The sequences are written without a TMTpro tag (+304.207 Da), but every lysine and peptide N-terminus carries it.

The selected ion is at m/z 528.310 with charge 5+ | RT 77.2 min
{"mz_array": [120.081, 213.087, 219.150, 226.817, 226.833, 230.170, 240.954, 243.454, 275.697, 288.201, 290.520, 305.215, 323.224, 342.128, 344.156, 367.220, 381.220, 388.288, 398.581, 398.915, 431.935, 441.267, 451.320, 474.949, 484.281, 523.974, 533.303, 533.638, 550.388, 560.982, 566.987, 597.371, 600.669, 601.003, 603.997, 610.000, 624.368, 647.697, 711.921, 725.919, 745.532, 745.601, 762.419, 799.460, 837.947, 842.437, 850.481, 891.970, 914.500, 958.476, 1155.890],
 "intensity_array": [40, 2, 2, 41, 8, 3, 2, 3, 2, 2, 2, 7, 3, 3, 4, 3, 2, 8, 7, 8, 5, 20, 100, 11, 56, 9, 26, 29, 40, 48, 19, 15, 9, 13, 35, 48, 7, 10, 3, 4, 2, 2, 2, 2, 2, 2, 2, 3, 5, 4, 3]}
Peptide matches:
1. FATHKQEFTELFVK - 99%
Formula: C106[13C]21H196N22[15N]6O31
Calculated monoisotopic mass: 2636.5148 Da
Bond coverage: 11 of 13
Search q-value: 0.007
Protein: Large ribosomal subunit protein bL21 (rplU, Q6MGS3)
Taxon: Bdellovibrio bacteriovorus
Measured neutral mass: 2636.514 Da
Stretches of unproven order: F1-T3
Peak labels:
451.320  y1
484.281  b7+++
610.000  b10+++
120.081  imm F
550.388  y2
533.638  b8+++ 13C
533.303  b8+++
441.267  b6+++
566.987  b9+++
597.371  b5++
647.697  b11+++
398.915  b5+++ 13C
305.215  whole tag
624.368  b3
398.581  b5+++
914.500  b10++
725.919  b7++
799.460  b8++
381.220  b4++
275.697  y2++

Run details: The sample is from Bdellovibrio bacteriovorus HD100. The protease used was trypsin. The measurements were made on Orbitrap Fusion Lumos.